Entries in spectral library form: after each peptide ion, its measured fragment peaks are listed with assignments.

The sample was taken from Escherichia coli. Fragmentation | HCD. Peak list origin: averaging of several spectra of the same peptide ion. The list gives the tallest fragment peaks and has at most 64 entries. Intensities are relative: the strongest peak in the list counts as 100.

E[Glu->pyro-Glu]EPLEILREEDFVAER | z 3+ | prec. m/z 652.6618
753.3756 | 100 y12^2+
178.3222 | 67
688.8530 | 51 y11^2+
632.3148 | 49 y10^2+
810.4154 | 43 y13^2+ M+1
809.9145 | 39 y13^2+
572.6307 | 28 y14^3+
338.1309 | 27 b3
1192.5729 | 22
858.4415 | 21 y14^2+
175.1167 | 21 y1
178.3030 | 21
183.1468 | 20 PL-28 internal
110.0698 | 19
211.1411 | 18 PL internal
621.3328 | 17 y5
120.0796 | 16 imm F
744.3729 | 15 y12-18^2+
580.2523 | 15 b5
576.2753 | 15 y9^2+ M+1
1191.5736 | 14
727.3127 | 14
966.4008 | 12
548.2795 | 12
1193.5605 | 12
754.8926 | 12
465.2778 | 12
199.1784 | 11
575.7712 | 11 y9^2+
596.3099 | 11
736.3582 | 11 y6
710.2762 | 10
423.2165 | 9
451.2205 | 9
411.4810 | 8
198.0856 | 8
532.2592 | 8
1473.7157 | 8
157.0816 | 7
151.0697 | 6
134.3860 | 6
129.1002 | 6
134.8820 | 5
125.5804 | 5
124.8415 | 5
Estimated probability: 0.99

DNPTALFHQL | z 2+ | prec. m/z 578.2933
86.0970 | 100 imm L/I
110.0716 | 75 imm H
397.2191 | 54 y3
120.0809 | 50 imm F
230.0770 | 49 b2
171.1127 | 47 PT-28 internal
185.0556 | 42
199.1077 | 32 PT internal
88.0398 | 31 a1
124.5342 | 31
301.7819 | 31
728.4091 | 29 y6
124.5158 | 28
242.1497 | 27 y2-18
213.0505 | 25 b2-17
829.4563 | 25 y7
544.2875 | 24 y4
266.1246 | 24 HQ internal
195.0401 | 23
285.1344 | 23 FH internal
84.0450 | 22 imm Q-17
124.5050 | 22
136.0757 | 22
124.5240 | 21
101.0713 | 21 imm Q
243.1339 | 20 y2-17
202.0821 | 18 a2
212.0664 | 17 b2-18
260.1605 | 17 y2
667.3561 | 17 PTALFH internal
657.3720 | 17 y5
926.5103 | 17 y8
393.1399 | 16
181.0971 | 16 PT-18 internal
129.1024 | 14
252.1341 | 14 PTA-18 internal
235.1189 | 14
143.0451 | 13
147.1127 | 13
102.0553 | 12
270.1445 | 11 PTA internal
463.7582 | 11 y8^2+
310.1029 | 11 b3-17
175.1189 | 11
413.1921 | 11 FHQ internal
346.1507 | 11
84.0814 | 11
597.3143 | 10
200.1391 | 10
143.1179 | 9
839.4395 | 9
104.0533 | 9
187.1076 | 9
258.1445 | 9
469.2552 | 9 ALFH internal
183.1491 | 9
155.0927 | 9
477.2448 | 8
199.1805 | 8
560.2825 | 8
227.1023 | 8
383.2285 | 8 PTAL internal
464.1773 | 8
795.4146 | 8
Estimated probability: 0.99

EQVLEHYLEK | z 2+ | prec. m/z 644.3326
110.0714 | 100 imm H
129.0658 | 93
240.0976 | 89 b2-18
129.1022 | 78 y1-18
136.0616 | 64
258.1082 | 64 b2
147.1128 | 59 y1
102.0551 | 58 a1
112.0506 | 56
130.0862 | 52 y1-17
175.1189 | 50
136.0755 | 39 imm Y
120.0808 | 36
258.1445 | 36 y2-18
380.1925 | 31 LEH internal
339.1659 | 29 b3-18
147.0763 | 29
267.1085 | 28 EH internal
152.0568 | 27
430.1716 | 27 EHY internal
240.1336 | 26
301.1290 | 25 HY internal
552.3036 | 22 y4
689.3615 | 21 y5
212.1027 | 20
276.1557 | 20 y2
931.4893 | 20 y7
818.4042 | 18 y6
241.0812 | 18 b2-17
311.1709 | 17
273.1346 | 16 HY-28 internal
249.0980 | 16 EH-18 internal
389.2390 | 15 y3
143.1178 | 15
187.0709 | 15
101.0711 | 14 imm Q
158.0922 | 14
159.0917 | 14
199.1804 | 14
201.1228 | 14
642.3243 | 14
396.2023 | 13
183.1127 | 13
357.1760 | 13 b3
1030.5599 | 13 y8
185.1646 | 13 VL-28 internal
223.0713 | 12
515.2604 | 12
200.1393 | 12
197.1284 | 12
479.2604 | 11 VLEH internal
215.1388 | 11
159.0763 | 11
104.0528 | 11
115.0866 | 11
414.2120 | 11 HYL internal
330.0586 | 10
412.1605 | 10 EHY-18 internal
97.0285 | 10
155.0812 | 10
204.1336 | 10
225.0983 | 10
213.1595 | 10 VL internal
227.1752 | 10
Estimated probability: 0.99

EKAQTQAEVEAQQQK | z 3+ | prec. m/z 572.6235
731.3679 | 100 y6
602.3254 | 80 y5
102.0551 | 56 a1
830.4431 | 53 y7
886.4259 | 39 b8
129.1023 | 30 y1-18
101.0711 | 28 imm Q
201.1231 | 19
757.3834 | 19 b7
386.2028 | 19 y3-17
275.1714 | 19 y2
959.4804 | 18 y8
240.1341 | 18 b2-18
531.2889 | 18 y4
514.2621 | 17 y4-17
147.1128 | 17 y1
868.4142 | 17 b8-18
403.2298 | 17 y3
258.1450 | 16 b2
713.3574 | 16 y6-18
714.3462 | 15 y6-17
1030.5150 | 15 y9
739.3730 | 13 b7-18
385.2198 | 13 y3-18
183.1128 | 12
457.2425 | 12 b4
311.1349 | 11
257.1242 | 11 QQ internal
585.3007 | 11 y5-17
183.0766 | 11
540.2794 | 11 b5-18
439.2324 | 10 b4-18
129.0659 | 10
686.3461 | 10 b6
668.3373 | 10 b6-18
130.0862 | 9 y1-17
370.1903 | 8 b7-18^2+
422.2034 | 8
513.2788 | 7 y4-18
328.1616 | 7 AQQ internal
175.1192 | 7
155.0815 | 7
240.0978 | 6
522.2674 | 6
669.3244 | 6 b6-17
651.3117 | 6
311.1707 | 6 b3-18
325.6666 | 6
722.3501 | 6
941.4659 | 6 y8-18
368.1938 | 5
173.0920 | 5
340.1547 | 5
261.6375 | 5
329.1814 | 4 b3
575.3141 | 4
239.1136 | 4
212.1034 | 4
Estimated probability: 0.99

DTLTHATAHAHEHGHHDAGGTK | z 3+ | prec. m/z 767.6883
261.1267 | 100
867.3958 | 91 y17^2+
433.2404 | 78 y5
935.9244 | 72 y18^2+
831.8770 | 52 y16^2+
312.1552 | 46 b3-18
1016.4649 | 44 y10
348.0700 | 43
879.4068 | 43 y9
624.2857 | 43
685.3264 | 42 y7
986.4497 | 41 y19^2+
217.0819 | 40 b2
330.0597 | 37
428.0365 | 36
761.6843 | 33 precursor-18^3+
548.2674 | 31 y6
858.3906 | 27 y17-18^2+
657.9684 | 25 y19^3+
639.3093 | 23 b6
745.8350 | 22 y14^2+
239.1138 | 22 TH internal
362.2035 | 22 y4
508.7368 | 22 y10^2+
189.0869 | 21 a2
926.9186 | 21 y18-18^2+
641.7876 | 21 y12^2+
822.3838 | 20 y8
568.2726 | 20 b5
1282.5662 | 19 y12
550.2618 | 19 b5-18
1019.4896 | 18 b10
781.3529 | 18 y15^2+
1145.5084 | 18 y11
934.9134 | 17 b17^2+
216.0880 | 17
431.2133 | 17 b4
540.2782 | 16 a5
677.3048 | 15 y13^2+
948.4516 | 14 b9
977.4443 | 13 y19-18^2+
330.1657 | 13 b3
199.0713 | 13 b2-18
729.3455 | 13 y21^3+
618.2819 | 12
192.0768 | 12
822.8719 | 12 y16-18^2+
695.6630 | 12 y20^3+
643.2991 | 11 b12^2+
740.3521 | 11 b7
793.3851 | 11 b8-18
413.2029 | 11 b4-18
248.1605 | 10 y2
1353.6053 | 10 y13
305.1817 | 10 y3
651.9655 | 10
811.3935 | 10 b8
187.1441 | 9
755.6819 | 9
522.2672 | 9
1285.5885 | 9 b12
564.7841 | 8
667.3152 | 8 y7-18
1127.4966 | 8 y11-18
Estimated probability: 0.99